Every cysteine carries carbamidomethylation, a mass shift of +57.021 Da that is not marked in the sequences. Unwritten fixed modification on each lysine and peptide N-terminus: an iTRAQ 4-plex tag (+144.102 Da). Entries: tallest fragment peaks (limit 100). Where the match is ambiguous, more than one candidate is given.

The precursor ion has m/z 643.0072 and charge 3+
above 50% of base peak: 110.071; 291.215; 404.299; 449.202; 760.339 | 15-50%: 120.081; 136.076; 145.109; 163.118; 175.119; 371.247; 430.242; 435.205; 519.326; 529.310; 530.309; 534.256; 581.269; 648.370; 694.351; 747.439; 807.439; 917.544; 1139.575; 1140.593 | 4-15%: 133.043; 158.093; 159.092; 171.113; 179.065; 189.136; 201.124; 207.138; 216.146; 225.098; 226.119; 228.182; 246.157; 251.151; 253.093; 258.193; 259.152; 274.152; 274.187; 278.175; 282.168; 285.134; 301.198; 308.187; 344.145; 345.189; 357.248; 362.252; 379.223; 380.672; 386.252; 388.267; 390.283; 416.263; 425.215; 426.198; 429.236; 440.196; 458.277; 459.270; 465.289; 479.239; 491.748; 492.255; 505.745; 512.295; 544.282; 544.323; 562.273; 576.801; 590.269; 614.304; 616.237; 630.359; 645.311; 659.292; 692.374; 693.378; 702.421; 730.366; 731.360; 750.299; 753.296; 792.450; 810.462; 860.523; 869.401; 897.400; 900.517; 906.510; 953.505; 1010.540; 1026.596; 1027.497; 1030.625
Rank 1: HFSEDHLGIVEDIK 99%
PTMs: only the fixed ones; Elemental formula: C81[13C]6H135N21[15N]2O26; Calculated monoisotopic mass: 1926.0091 Da; Mass error: -4.8 ppm; Cleavages seen: 12 of 13; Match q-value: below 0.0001; Taxon: Mus musculus; Observed mass: 1926.000 Da; Order not fixed by the main ion series: S3-E4
Matched peaks:
760.339	b5
291.215	y1
110.071	imm H
404.299	y2
449.202	b6(2+)
145.109	tag ion
534.256	b8(2+)
917.544	y7
747.439	y5
648.370	y4
519.326	y3
120.081	imm F
900.517	y7-17
897.400	b6
282.168	b1
459.270	y7(2+)
645.311	b4
225.098	DH-28 internal
344.145	VED internal
630.359	y4-18
429.236	b2
869.401	a6
505.745	b7(2+)
380.672	b5(2+)
440.196	b6-18(2+)
860.523	y6
1030.625	y8
171.113	LG internal
251.151	HL internal
274.187	y1-17
253.093	DH internal

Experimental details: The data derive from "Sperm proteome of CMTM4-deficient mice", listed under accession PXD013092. Biological source: Mus musculus. Experimental condition: material: sperm; itraq mix: Cmtm4 knockout and wild type. Proteins were subjected to digestion with trypsin. The mass spectrometer used for acquisition was Q Exactive.